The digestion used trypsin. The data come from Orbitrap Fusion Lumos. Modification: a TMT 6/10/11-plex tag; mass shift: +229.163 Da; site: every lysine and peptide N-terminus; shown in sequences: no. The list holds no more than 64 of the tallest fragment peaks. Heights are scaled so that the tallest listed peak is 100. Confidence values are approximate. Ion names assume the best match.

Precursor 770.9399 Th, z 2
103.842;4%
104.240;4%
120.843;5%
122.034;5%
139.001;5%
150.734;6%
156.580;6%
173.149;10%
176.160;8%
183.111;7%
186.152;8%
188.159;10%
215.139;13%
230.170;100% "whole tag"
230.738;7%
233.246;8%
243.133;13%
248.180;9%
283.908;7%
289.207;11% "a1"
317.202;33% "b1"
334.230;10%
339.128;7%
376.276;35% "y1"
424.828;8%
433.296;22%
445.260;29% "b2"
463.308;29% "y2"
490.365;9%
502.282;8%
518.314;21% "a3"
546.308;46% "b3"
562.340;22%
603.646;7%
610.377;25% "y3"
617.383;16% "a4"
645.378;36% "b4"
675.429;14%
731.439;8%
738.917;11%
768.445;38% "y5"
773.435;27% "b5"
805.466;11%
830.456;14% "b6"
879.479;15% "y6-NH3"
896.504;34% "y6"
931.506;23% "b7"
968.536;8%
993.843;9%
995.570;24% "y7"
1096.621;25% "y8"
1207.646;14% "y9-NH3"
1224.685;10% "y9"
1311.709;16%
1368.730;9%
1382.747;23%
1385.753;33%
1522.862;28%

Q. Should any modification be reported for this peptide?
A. None to report.

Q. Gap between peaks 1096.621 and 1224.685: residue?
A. The gap is 128.064, which matches glutamine (Q), residue mass 128.059.

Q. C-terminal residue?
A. Lysine, written K.

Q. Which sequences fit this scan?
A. SQTVQGTFSK - 0.99

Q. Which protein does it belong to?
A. Uncharacterized protein (A0A8C0MF00), residues 4 to 13; number of other genes with the same peptide: 3.

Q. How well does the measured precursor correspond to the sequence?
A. Compared with the calculated m/z (770.9404), the error amounts to -0.7 ppm.

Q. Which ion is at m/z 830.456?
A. Peak at m/z 830.456, assigned b6: the first 6 residues (SQTVQG), charge 1+.

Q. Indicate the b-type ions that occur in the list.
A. b1, b2, b3, b4, b5, b6 and b7.